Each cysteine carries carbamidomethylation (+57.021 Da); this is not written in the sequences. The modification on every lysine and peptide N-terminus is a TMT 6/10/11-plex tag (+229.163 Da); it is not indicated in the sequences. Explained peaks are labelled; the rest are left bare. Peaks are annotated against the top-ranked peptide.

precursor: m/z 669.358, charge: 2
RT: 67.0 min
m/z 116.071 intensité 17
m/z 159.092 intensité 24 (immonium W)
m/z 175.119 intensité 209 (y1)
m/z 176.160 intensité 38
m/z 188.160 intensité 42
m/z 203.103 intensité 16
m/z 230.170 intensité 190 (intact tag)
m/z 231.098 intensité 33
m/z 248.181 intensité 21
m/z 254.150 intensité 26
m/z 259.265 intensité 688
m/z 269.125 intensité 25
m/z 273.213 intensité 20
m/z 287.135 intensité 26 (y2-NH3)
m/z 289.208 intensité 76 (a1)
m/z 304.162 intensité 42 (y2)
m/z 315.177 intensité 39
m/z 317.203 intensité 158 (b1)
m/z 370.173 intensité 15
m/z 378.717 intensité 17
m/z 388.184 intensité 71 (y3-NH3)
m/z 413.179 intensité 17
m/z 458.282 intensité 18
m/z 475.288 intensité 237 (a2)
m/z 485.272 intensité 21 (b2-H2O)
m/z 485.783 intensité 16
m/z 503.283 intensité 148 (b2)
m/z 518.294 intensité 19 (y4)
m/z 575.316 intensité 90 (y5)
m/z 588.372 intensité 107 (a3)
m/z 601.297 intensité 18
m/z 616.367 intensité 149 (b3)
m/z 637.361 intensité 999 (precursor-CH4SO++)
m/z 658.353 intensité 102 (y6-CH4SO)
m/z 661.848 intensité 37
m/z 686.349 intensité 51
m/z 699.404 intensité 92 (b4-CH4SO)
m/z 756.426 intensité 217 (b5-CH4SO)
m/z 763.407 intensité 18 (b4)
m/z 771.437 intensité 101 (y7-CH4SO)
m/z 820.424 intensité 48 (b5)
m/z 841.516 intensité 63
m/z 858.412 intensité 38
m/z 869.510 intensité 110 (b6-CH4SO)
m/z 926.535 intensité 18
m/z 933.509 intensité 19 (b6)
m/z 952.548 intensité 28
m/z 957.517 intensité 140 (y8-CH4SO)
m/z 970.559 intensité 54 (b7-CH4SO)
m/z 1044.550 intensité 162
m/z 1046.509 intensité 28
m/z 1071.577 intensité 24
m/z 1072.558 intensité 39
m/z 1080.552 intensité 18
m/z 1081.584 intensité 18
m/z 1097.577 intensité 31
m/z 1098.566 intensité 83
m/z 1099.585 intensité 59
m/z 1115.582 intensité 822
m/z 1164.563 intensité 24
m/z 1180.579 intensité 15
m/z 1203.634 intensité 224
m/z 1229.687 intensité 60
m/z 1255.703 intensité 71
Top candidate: SWLM(+15.99)GLTER
Posterior probability: 0.99
PTMs: oxidation on M4
Formula: C56[13C]4H97N14[15N]O17S
Monoisotopic mass: 1336.7012 Da
Intensity explained: 54%
Protein match: Putative 6-phosphogluconate dehydrogenase YqeC (yqeC, P54448)
Position in protein: 215-223
Observed mass: 1336.701 Da
Residues whose order the peaks leave open: none

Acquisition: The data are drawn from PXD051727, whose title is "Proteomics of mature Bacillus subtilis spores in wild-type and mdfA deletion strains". Sample organism: Bacillus subtilis PY79. Sample details: strain: PY79; material: mature spores; extract: high pH reversed-phase peptide fraction; fraction: 6. The digest was prepared with trypsin. Instrument | Orbitrap Fusion.